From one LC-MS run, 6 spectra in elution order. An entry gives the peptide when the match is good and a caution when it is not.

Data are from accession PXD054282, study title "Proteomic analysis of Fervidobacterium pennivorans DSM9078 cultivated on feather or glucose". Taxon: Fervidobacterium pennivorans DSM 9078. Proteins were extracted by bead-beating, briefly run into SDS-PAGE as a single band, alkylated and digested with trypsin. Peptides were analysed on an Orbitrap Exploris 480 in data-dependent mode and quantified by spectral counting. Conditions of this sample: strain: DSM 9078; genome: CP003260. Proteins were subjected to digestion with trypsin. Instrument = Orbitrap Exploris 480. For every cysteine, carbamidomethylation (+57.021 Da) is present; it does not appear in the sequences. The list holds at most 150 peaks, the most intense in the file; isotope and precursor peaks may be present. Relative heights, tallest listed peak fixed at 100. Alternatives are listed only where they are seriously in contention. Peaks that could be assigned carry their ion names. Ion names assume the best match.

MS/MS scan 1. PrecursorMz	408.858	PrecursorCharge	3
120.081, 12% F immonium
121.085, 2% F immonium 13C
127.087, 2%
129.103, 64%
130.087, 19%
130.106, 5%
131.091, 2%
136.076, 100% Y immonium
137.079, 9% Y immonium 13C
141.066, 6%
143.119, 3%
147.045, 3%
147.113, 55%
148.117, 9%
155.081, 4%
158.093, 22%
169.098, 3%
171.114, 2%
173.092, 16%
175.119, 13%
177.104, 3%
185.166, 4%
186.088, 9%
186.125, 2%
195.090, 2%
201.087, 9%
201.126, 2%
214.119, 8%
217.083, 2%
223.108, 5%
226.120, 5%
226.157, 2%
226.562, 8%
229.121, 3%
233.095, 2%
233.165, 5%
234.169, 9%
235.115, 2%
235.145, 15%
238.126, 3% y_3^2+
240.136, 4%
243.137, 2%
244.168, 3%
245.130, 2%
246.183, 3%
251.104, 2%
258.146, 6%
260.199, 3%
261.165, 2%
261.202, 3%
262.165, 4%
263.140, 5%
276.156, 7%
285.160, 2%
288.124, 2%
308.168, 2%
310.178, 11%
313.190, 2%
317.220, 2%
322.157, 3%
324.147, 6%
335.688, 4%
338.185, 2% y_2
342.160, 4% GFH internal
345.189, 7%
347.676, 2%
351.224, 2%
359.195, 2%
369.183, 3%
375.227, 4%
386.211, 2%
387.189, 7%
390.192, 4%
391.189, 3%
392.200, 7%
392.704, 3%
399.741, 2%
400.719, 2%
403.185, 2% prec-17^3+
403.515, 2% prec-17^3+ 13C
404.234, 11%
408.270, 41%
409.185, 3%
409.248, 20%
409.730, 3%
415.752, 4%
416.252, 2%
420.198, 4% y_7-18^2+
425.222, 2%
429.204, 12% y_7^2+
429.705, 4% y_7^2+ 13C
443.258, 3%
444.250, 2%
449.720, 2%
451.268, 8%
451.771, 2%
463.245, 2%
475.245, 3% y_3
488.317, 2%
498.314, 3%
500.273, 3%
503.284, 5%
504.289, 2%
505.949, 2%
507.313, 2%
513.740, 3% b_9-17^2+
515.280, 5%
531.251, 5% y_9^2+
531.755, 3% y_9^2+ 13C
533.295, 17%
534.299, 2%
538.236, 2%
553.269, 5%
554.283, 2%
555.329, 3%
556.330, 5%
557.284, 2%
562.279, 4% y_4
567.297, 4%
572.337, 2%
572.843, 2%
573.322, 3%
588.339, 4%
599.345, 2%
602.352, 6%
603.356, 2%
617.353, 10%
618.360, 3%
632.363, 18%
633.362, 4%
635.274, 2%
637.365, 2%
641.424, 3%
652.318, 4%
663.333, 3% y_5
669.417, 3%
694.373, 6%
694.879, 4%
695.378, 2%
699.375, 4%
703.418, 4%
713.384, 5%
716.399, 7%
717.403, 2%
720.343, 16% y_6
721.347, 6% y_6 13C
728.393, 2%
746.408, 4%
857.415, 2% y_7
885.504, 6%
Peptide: YGFHGTSHRY
Confidence: 75%
Precursor neutral mass: 1223.552 Da

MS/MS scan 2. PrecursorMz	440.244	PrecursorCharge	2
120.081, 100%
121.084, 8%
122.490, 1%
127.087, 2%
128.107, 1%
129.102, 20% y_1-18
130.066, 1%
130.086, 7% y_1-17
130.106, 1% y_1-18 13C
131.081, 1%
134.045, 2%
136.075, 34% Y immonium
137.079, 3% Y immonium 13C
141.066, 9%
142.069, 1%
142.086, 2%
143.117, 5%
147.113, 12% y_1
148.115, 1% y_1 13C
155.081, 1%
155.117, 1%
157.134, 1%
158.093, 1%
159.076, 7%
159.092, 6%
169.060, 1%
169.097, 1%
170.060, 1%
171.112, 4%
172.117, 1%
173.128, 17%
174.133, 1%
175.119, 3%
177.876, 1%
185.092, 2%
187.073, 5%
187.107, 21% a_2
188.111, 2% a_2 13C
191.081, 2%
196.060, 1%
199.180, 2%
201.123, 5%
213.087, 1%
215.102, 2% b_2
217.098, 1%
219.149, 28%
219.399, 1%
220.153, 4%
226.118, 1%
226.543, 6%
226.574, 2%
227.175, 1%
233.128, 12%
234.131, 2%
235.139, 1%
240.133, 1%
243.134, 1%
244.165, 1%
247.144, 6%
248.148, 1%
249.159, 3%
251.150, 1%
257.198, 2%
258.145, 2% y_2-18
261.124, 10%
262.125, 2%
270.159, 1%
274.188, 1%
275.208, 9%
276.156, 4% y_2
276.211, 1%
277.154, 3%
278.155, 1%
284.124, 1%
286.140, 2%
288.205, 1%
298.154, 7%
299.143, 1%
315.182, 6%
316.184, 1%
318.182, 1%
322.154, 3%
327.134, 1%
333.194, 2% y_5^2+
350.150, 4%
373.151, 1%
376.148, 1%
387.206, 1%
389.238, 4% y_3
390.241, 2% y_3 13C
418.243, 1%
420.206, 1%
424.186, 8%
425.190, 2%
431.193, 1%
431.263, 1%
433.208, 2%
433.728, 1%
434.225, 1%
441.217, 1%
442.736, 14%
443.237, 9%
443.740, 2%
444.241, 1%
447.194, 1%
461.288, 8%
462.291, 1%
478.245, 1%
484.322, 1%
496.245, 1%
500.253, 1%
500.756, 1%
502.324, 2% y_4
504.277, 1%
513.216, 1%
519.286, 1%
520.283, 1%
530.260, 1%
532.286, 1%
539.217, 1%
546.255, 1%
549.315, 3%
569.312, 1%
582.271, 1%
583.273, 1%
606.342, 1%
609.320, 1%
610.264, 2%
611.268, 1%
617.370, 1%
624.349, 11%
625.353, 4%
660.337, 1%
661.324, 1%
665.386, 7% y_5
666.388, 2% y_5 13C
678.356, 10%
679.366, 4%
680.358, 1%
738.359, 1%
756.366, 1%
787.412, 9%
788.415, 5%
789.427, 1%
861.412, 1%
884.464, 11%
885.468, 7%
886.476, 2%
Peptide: DVYILEK
Confidence: 85%
Modifications: none; Theoretical neutral mass: 878.4749 Da; Protein match: ABC-type dipeptide/oligopeptide/nickel transport system, permease component (Ferpe_1839, H9UEE7); Location: 530-536; Taxon: Fervidobacterium pennivorans; Precursor neutral mass: 878.473 Da

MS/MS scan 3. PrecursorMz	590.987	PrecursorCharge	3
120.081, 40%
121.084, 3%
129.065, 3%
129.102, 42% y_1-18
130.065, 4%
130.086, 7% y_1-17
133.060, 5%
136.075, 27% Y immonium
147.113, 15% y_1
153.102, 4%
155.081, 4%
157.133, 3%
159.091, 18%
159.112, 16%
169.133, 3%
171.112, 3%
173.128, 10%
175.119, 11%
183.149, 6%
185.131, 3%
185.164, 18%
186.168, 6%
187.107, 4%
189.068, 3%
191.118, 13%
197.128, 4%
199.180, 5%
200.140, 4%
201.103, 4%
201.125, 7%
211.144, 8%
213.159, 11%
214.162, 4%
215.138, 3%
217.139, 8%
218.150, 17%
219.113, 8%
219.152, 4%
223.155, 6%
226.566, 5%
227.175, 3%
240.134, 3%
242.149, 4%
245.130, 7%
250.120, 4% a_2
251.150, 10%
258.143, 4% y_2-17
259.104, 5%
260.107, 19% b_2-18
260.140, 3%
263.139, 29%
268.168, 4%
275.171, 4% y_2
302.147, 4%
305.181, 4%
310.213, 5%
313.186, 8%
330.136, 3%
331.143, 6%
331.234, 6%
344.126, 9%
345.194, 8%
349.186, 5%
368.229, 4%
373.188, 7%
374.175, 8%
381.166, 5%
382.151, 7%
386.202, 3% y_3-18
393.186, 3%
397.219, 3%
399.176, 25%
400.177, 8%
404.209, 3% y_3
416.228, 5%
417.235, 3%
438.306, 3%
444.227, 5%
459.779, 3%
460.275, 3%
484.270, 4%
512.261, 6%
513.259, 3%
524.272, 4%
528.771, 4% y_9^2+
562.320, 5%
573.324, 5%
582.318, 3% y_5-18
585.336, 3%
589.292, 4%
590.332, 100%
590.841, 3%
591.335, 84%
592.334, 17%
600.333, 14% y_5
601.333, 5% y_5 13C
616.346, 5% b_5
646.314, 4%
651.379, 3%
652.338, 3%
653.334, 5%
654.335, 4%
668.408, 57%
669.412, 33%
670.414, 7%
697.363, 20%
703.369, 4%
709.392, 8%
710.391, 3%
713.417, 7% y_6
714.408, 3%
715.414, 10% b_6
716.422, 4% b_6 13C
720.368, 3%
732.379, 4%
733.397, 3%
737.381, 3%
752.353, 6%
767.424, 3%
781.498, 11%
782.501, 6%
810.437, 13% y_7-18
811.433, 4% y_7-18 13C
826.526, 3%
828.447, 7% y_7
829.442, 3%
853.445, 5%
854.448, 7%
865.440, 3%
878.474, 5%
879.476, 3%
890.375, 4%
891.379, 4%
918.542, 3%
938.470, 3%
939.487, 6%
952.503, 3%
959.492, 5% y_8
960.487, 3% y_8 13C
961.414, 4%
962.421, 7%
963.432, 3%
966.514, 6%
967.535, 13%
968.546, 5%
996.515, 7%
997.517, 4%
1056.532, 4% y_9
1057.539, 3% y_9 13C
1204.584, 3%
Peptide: NYKPLVPMDLPVEQK
Confidence: 99%
Modifications: none; Theoretical neutral mass: 1769.9386 Da; Protein match: Formate--tetrahydrofolate ligase (fhs, H9UD42); Location: 432-446; Taxon: Fervidobacterium pennivorans; Precursor neutral mass: 1769.939 Da

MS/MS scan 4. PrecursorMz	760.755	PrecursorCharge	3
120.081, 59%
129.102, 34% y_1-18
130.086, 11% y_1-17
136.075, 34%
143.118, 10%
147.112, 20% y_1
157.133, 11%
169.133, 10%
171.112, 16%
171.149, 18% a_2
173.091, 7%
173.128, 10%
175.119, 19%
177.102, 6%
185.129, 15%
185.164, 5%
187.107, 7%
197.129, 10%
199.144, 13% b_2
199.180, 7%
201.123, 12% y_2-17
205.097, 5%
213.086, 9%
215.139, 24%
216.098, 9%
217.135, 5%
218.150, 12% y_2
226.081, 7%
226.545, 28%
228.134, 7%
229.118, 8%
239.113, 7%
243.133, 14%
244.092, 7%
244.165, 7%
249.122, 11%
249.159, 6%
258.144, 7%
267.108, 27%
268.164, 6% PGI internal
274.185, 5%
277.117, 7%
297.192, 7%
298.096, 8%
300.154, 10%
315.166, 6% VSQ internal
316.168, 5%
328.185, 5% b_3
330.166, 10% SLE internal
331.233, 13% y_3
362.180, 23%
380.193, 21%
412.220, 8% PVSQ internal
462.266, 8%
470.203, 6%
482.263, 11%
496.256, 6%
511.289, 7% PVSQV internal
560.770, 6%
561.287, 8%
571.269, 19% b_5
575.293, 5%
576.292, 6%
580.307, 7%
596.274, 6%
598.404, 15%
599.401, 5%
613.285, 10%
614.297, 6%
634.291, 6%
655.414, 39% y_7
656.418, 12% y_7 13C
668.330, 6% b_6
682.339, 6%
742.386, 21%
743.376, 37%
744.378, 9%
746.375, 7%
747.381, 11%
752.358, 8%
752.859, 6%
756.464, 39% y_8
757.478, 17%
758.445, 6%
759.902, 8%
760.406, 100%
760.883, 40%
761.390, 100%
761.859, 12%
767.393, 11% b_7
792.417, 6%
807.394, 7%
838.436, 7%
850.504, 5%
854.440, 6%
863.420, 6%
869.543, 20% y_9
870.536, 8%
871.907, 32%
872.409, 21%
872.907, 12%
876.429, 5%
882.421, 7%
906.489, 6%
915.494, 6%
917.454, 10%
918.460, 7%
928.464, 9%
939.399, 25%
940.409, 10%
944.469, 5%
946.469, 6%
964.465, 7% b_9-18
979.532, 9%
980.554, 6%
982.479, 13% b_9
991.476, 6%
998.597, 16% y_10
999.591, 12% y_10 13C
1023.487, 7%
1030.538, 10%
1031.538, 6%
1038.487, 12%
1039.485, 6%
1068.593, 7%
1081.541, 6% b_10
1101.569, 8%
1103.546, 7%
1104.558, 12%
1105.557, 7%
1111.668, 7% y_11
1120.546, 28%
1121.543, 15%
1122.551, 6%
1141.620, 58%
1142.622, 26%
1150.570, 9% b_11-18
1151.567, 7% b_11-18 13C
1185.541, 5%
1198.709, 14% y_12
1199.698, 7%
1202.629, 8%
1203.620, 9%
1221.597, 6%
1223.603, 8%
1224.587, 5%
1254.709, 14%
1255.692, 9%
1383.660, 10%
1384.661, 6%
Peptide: VVENEPVSQVSLEITGPGIIAK selected as M+1
Confidence: 99%
Modifications: none; Theoretical neutral mass: 2278.2420 Da; Protein match: Outer membrane protein/protective antigen OMA87 (Ferpe_1009, H9UC75); Location: 95-116; Taxon: Fervidobacterium pennivorans; Precursor neutral mass: 2279.243 Da (M+1 peak)

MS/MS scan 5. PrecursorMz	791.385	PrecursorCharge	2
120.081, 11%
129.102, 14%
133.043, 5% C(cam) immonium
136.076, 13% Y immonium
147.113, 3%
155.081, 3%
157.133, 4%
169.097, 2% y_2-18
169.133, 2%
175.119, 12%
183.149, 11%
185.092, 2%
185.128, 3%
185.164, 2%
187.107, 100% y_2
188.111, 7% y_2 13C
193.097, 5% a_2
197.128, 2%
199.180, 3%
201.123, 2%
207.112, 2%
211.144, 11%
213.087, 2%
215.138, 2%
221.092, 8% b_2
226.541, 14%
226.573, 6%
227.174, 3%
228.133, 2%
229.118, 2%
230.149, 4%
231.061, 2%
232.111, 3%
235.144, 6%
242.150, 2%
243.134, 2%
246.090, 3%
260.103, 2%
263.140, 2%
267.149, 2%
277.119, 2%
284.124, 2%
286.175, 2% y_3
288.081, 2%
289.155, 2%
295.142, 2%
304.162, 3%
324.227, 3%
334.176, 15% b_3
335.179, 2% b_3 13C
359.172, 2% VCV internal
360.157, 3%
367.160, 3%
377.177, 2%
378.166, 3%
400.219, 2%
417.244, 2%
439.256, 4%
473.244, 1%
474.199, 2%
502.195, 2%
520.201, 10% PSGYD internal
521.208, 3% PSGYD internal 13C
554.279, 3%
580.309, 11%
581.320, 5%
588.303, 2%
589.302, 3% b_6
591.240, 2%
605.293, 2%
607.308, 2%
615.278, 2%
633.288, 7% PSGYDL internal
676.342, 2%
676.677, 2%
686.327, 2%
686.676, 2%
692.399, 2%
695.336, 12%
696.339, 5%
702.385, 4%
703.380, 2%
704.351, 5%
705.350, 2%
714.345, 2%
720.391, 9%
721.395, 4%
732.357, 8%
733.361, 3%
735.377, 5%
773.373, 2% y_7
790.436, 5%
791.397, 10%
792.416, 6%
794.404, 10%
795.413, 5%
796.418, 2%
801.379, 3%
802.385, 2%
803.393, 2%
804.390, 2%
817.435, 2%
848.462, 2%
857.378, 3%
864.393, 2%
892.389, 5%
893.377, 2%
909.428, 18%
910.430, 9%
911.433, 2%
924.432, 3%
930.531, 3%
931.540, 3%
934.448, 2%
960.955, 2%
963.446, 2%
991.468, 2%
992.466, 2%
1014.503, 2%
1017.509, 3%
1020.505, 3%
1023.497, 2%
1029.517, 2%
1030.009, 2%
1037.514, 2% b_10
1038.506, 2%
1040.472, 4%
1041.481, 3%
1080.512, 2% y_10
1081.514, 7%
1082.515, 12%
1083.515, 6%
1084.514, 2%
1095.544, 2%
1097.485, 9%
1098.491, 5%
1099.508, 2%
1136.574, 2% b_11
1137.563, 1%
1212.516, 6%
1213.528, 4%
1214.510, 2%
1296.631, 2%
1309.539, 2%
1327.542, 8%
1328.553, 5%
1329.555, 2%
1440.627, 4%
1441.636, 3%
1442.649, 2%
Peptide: GYLAPSGYDLVCVPA
Confidence: 99%
Modifications: only the fixed ones; Theoretical neutral mass: 1580.7545 Da; Protein match: Stage V sporulation protein S (Ferpe_1257, H9UCU4); Location: 51-65; Taxon: Fervidobacterium pennivorans; Precursor neutral mass: 1580.755 Da

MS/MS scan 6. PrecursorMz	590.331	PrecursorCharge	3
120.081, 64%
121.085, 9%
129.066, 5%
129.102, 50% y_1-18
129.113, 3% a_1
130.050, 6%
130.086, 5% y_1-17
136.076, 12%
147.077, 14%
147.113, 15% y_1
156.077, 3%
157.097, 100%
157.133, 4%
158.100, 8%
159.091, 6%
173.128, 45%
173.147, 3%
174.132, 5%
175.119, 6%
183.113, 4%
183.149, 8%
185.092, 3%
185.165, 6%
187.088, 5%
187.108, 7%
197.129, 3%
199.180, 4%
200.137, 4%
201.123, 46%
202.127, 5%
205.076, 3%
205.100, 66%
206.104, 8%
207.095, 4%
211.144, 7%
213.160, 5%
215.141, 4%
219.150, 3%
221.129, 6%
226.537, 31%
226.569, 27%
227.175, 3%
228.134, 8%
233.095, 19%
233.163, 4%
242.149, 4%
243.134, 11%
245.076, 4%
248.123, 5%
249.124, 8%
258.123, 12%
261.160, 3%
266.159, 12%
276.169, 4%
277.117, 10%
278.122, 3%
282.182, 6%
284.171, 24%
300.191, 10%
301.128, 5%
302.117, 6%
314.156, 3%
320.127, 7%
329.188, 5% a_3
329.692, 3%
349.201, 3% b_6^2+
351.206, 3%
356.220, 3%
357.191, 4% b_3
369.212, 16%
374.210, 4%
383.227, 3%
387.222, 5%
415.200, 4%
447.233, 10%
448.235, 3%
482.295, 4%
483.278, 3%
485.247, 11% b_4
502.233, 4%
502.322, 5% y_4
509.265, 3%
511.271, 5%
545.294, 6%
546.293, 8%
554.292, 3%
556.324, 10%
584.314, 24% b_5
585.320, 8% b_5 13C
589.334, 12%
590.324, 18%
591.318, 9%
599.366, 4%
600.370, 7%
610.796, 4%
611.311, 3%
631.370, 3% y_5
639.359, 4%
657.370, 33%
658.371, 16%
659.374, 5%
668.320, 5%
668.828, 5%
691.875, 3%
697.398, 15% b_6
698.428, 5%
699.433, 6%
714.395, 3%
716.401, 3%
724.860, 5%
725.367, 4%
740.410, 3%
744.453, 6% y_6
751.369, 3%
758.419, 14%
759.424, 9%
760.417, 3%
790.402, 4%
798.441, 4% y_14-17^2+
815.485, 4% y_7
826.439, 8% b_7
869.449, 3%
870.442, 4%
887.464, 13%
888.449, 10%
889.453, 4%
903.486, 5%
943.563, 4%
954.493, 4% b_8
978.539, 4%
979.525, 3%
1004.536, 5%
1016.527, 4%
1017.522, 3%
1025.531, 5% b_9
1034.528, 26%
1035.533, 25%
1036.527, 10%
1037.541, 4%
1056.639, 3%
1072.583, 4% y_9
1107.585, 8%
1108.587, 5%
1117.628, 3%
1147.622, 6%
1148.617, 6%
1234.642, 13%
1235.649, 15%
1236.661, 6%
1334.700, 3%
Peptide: RAQ[+0.9840]QVLEQAIELLEK
Confidence: 75%
Alternative assignments: RAQQ[+0.9840]VLEQAIELLEK (confidence 15%)
Protein match: D-Lysine 5,6-aminomutase alpha subunit (Ferpe_0545, H9UAZ0); Location: 456-470; Taxon: Fervidobacterium pennivorans; Precursor neutral mass: 1767.971 Da